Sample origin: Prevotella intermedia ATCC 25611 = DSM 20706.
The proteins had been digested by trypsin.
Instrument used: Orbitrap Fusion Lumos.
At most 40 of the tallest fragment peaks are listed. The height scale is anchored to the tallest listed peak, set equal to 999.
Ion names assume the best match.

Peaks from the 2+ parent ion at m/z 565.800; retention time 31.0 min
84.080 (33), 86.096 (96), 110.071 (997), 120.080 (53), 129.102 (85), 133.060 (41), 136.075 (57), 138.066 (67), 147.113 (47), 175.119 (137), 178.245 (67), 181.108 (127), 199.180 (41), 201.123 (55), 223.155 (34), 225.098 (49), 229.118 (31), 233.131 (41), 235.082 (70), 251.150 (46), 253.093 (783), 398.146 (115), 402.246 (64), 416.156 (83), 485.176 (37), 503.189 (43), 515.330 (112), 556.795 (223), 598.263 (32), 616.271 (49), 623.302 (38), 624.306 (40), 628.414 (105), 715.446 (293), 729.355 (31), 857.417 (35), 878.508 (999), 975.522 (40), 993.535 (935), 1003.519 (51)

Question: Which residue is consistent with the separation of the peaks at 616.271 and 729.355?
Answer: The spacing comes out at 113.084. That corresponds to leucine or isoleucine (L/I), residue mass 113.084.

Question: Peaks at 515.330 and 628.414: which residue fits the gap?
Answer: Gap 113.084: leucine or isoleucine (L/I), residue mass 113.084.

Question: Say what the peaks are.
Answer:
y1	175.119
y3	402.246
y4	515.330
y5	628.414
y6	715.446
y7	878.508
y8	993.535
b2	253.093
b3	416.156
b4	503.189
b5	616.271
b6	729.355
b7	857.417
y8-H2O	975.522
b2-H2O	235.082
b3-H2O	398.146
b4-H2O	485.176
b5-H2O	598.263
a2	225.098
precursor-H2O++	556.795
SL internal	201.123
imm. L/I	86.096
imm. H	110.071
imm. Y	136.075

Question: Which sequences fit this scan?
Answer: HDYSLIQVR
Confidence in the match: secure

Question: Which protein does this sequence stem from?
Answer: Replication protein RepB (CLI71_07555, A0A2A6EDW9), residues 58 to 66 (other genes whose proteins hold it: 4).